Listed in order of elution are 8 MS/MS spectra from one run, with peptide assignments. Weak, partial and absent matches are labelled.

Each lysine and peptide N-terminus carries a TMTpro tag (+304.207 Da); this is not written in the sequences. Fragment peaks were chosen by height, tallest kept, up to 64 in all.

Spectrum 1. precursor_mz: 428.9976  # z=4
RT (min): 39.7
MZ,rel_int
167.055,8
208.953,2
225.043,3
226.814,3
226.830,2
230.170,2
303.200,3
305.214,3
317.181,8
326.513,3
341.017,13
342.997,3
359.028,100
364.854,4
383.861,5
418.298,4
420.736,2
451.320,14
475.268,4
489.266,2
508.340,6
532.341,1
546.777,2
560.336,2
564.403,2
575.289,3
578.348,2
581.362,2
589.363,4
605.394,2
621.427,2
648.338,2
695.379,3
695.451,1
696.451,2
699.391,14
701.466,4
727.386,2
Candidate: LGGGHGGHN(+0.98)GLK (0.98)
Peak assignments: 451.32 is y1, 383.86 is b10 3+, 364.85 is b9 3+, 589.36 is b4, 418.30 is b1, 305.21 is intact tag, 326.51 is b8 3+, 575.29 is b10 2+, 546.78 is b9 2+, 621.43 is y3, 420.74 is b7 2+, 489.27 is b8 2+, 648.34 is y11 2+, 564.40 is y2, 532.34 is b3

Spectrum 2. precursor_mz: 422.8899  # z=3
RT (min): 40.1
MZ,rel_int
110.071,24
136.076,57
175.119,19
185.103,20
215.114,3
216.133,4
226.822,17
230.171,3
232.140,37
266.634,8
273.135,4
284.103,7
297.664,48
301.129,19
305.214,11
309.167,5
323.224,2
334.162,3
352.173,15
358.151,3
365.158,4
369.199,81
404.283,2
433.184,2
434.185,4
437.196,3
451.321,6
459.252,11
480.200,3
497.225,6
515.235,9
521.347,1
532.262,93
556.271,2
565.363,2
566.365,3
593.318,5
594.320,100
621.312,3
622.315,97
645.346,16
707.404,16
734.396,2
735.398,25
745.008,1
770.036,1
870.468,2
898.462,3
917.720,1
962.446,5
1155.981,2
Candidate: N(-17.03)GYLYHGR (0.75); something unlisted (0.25)
Peak assignments: 594.32 is a3, 622.32 is b3, 532.26 is y4, 369.20 is y3, 136.08 is Y immonium, 232.14 is y2, 735.40 is b4, 110.07 is H immonium, 185.10 is y3 2+, 175.12 is y1, 301.13 is int. YH, 645.35 is y5, 707.40 is a4, 352.17 is y3-NH3, 459.25 is b2, 305.21 is intact tag, 515.24 is y4-NH3, 266.63 is y4 2+, 273.14 is int. YH-CO, 215.11 is y2-NH3, 898.46 is b5, 358.15 is int. YHG, 870.47 is a5

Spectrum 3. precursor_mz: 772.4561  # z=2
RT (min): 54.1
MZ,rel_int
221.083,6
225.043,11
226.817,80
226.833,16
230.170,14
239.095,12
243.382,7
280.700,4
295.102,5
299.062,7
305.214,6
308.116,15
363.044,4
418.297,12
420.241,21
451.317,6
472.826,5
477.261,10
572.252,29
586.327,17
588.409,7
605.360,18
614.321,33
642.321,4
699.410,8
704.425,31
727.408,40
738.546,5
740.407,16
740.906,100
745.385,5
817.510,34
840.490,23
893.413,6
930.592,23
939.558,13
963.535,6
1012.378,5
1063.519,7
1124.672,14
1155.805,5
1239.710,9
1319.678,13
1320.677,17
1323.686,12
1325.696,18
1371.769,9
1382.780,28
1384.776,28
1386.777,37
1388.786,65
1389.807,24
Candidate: DGHLIVN(-17.03)GK (0.75); something unlisted (0.25)
Peak assignments: 727.41 is b4, 817.51 is y5, 614.32 is b3, 704.43 is y4, 840.49 is b5, 930.59 is y6, 420.24 is b1, 605.36 is y3, 586.33 is a3, 1124.67 is y8, 939.56 is b6, 477.26 is b2, 699.41 is a4, 305.21 is intact tag, 451.32 is y1

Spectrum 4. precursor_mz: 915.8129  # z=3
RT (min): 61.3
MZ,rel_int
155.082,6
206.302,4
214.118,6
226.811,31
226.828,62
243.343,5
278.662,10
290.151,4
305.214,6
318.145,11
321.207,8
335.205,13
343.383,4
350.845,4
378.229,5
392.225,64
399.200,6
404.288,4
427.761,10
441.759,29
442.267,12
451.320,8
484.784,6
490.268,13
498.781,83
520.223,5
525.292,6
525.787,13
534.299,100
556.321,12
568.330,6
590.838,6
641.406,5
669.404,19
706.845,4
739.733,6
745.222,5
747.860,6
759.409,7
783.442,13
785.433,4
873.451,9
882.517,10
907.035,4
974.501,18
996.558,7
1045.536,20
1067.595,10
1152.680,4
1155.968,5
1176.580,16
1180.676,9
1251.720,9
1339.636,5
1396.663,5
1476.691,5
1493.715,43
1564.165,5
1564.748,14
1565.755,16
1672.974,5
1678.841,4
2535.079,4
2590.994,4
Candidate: HNINVNAIAPGYMATNNTQQLR as its M+1 isotope (0.99)
Peak assignments: 534.30 is b7 2+, 498.78 is b6 2+, 392.23 is b4 2+, 1493.72 is y13, 441.76 is b5 2+, 1045.54 is y9, 669.40 is b3, 974.50 is y8, 1565.76 is y14 iso1, 1176.58 is y10, 1564.75 is y14, 490.27 is b6-NH3 2+, 335.21 is b3 2+, 783.44 is b4, 525.79 is b7-NH3 2+, 442.27 is b1, 556.32 is b2, 318.15 is int. PGY, 1067.60 is b7, 882.52 is b5, 278.66 is b2 2+, 1180.68 is b8, 1251.72 is b9, 873.45 is y7, 996.56 is b6, 759.41 is y6, 590.84 is b8 2+, 214.12 is int. NV, 155.08 is int. PG, 399.20 is int. NVNA, 525.29 is b7-H2O 2+, 305.21 is intact tag, 1396.66 is y12, 641.41 is a3, 1476.69 is y13-NH3, 520.22 is int. PGYMA, 1339.64 is y11, 1152.68 is a8

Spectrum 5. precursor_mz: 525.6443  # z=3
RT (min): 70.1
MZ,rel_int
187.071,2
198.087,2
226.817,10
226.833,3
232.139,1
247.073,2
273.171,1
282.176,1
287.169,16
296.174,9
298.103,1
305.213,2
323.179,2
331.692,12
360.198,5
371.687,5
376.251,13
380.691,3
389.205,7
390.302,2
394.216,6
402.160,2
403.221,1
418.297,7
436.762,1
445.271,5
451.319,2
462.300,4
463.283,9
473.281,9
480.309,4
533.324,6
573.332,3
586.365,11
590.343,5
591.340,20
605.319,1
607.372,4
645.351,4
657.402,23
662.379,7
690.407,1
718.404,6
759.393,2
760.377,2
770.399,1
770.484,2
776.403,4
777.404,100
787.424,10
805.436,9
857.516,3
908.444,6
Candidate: IN(+0.98)GQSIAILQGR (0.99)
Peak assignments: 657.40 is y6, 586.37 is y5, 787.42 is b5-H2O, 473.28 is y4, 805.44 is b5, 418.30 is b1, 533.32 is b2, 718.40 is b4, 360.20 is y3, 590.34 is b3, 857.52 is y8, 770.48 is y7, 305.21 is intact tag, 390.30 is a1, 690.41 is a4, 232.14 is y2

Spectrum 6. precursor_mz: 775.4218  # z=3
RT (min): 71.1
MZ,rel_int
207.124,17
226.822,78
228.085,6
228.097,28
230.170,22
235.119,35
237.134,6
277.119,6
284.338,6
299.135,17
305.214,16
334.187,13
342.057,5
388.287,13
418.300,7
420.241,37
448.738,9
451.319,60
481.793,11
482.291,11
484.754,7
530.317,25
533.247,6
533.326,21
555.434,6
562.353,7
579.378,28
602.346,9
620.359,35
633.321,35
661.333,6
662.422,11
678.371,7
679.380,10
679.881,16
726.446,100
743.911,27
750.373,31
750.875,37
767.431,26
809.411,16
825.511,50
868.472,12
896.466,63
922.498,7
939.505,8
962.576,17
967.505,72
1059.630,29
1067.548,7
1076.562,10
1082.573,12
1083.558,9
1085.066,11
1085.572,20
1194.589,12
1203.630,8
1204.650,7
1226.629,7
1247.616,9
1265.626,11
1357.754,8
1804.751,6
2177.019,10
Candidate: DISFEAP(+15.99)NAPHVFQK (0.75); something unlisted (0.25)
Peak assignments: 726.45 is y3, 967.51 is b6, 896.47 is b5, 451.32 is y1, 825.51 is y4, 750.88 is b11 2+ iso1, 420.24 is b1, 235.12 is int. PH, 620.36 is b3, 750.37 is b11 2+, 1059.63 is y6, 228.10 is int. P(+15.99)N, 579.38 is y2, 767.43 is b4, 530.32 is y6 2+, 533.33 is b2, 207.12 is int. PH-CO, 299.14 is int. AP(+15.99)N, 962.58 is y5, 679.88 is y9 2+ iso1, 305.21 is intact tag, 334.19 is int. PHV, 868.47 is a5, 1194.59 is b8, 482.29 is y5 2+ iso1, 1265.63 is b9, 481.79 is y5 2+, 679.38 is y9 2+, 1247.62 is b9-H2O, 602.35 is b3-H2O, 939.51 is a6, 1357.75 is y9, 562.35 is y2-NH3, 237.13 is int. HV, 533.25 is int. P(+15.99)NAPH, 277.12 is int. FE

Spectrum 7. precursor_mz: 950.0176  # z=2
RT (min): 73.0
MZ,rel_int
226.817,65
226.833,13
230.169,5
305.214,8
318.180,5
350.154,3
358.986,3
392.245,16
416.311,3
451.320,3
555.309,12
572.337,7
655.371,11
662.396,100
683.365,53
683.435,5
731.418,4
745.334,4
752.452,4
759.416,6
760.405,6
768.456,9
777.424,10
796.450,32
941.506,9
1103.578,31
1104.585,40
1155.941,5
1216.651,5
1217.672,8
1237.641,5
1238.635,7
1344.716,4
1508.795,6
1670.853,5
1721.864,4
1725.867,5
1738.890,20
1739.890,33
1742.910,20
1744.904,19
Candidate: SYQIPAGTN(+0.98)GLFVAR (0.85); something unlisted (0.15)
Peak assignments: 662.40 is y6, 683.37 is b3, 1104.59 is b8-H2O, 796.45 is b4, 1103.58 is y11, 392.25 is b1, 555.31 is b2, 655.37 is a3, 777.42 is y7, 768.46 is a4, 941.51 is parent-NH3 2+, 305.21 is intact tag, 1238.64 is b9 iso1, 760.41 is y7-NH3, 1216.65 is y12, 318.18 is int. GLF, 1237.64 is b9, 1344.72 is y13

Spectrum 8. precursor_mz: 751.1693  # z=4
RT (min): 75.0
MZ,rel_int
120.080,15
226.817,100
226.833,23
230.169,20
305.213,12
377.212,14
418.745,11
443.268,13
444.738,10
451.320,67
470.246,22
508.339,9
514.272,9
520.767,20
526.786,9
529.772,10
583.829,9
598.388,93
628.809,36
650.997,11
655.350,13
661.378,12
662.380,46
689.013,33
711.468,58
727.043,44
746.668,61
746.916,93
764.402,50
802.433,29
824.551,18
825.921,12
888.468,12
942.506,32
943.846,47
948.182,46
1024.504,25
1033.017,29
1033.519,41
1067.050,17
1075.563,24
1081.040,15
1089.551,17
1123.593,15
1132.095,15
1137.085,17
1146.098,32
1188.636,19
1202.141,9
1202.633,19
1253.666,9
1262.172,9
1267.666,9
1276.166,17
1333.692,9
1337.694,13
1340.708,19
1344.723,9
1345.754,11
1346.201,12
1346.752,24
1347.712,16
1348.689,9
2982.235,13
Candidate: RYEGEIIQSDRP(+15.99)GENILLFK (0.25); something unlisted (0.75)
Peak assignments: 746.92 is parent-NH3 4+, 598.39 is y2, 451.32 is y1, 746.67 is parent-H2O 4+, 711.47 is y3, 764.40 is b17 3+, 1033.52 is b15 2+ iso1, 689.01 is b15 3+, 1146.10 is b17 2+, 1033.02 is b15 2+, 1024.50 is b15-NH3 2+, 470.25 is b5 2+, 1202.63 is b18 2+, 824.55 is y4, 1089.55 is b16 2+, 1276.17 is b19 2+, 1137.09 is b17-H2O 2+, 1081.04 is b16-NH3 2+, 120.08 is F immonium, 377.21 is b3 2+, 305.21 is intact tag, 651.00 is b14 3+, 1262.17 is y19-H2O 2+, 526.79 is b6 2+, 1267.67 is b19-NH3 2+

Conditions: Digestion was done with trypsin. For these measurements the instrument was Orbitrap Fusion Lumos.